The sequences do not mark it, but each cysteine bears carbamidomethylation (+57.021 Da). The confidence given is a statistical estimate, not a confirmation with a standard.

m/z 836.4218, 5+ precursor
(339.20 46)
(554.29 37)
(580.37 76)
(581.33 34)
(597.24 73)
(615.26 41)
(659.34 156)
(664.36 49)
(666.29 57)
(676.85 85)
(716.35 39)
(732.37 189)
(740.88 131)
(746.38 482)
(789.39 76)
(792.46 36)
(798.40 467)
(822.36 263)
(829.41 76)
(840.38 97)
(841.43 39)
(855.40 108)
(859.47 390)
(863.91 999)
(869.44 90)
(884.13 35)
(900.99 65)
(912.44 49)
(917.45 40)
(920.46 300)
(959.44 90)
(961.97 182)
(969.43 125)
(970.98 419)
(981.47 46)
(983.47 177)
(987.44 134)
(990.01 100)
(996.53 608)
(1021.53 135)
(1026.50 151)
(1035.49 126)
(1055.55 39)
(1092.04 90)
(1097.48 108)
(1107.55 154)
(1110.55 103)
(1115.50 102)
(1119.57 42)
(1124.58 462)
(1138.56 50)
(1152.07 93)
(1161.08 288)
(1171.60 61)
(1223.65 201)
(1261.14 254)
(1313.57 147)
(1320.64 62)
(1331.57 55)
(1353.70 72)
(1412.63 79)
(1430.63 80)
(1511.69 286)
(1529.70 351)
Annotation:
659.34 → y6+
746.38 → y7+ +S
859.47 → y8+ +L
996.53 → y9+ +H
1124.58 → y10+ +Q
1223.65 → y11+ +V
676.85 → y12++ +E
740.88 → y13++ +Q
798.40 → y14++ +D
863.91 → y15++ +M
920.46 → y16++ +I
970.98 → y17++ +T
1035.49 → y18++ +E
1092.04 → y19++ +L
1261.14 → y22++ +PLQ
615.26 → b5+
987.44 → b8+ +PQF
1115.50 → b9+ +Q
1331.57 → b11+ +TD
666.29 → b11++
1430.63 → b12+ +V
1529.70 → b13+ +V
829.41 → b14++ +K
1119.57 → b19++
1107.55 → y10-NH3+
554.29 → y10-NH3++
732.37 → y13-NH3++
789.39 → y14-H2O++
855.40 → y15-NH3++
961.97 → y17-H2O++
1026.50 → y18-H2O++
597.24 → b5-H2O+
822.36 → b7-H2O+
969.43 → b8-H2O+
1097.48 → b9-H2O+
1313.57 → b11-H2O+
1412.63 → b12-H2O+
1511.69 → b13-H2O+
990.01 → b17-NH3++
1110.55 → b19-H2O++
1161.08 → b20-H2O++
959.44 → a8+
339.20 → internal PLQ
Rank 1: ESFNHPQFQTDVVKPLQLETIMDQEVQHLSGGELQR, probability 0.99
Chemical formula: C182H285N51O60S
Matched intensity: 86%
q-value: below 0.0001
Source protein: ABC transporter, putative (BN1205_037500, B9Q0D3)
Position in protein: 447-482
Taxon: Toxoplasma gondii
Residues whose order the peaks leave open: E1-H5, P6-F8, T10-D11, P15-Q17, G31-R36

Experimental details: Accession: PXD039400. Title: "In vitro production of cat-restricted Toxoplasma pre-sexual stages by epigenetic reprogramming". The study covers Homo sapiens and Toxoplasma gondii RH. Experimental condition: strain: RH AP2XII-1 mAID / AP2XI-2 mAID; material: infected human foreskin fibroblast cells; genotype: AP2XII-1 and AP2XI-2 conditional double knockdown (auxin-inducible degron); treatment: indole-3-acetic acid (AP2 depletion); time: 48 h; medium: DMEM with 10% fetal bovine serum. The proteins had been digested by trypsin. Recorded on Q Exactive HF.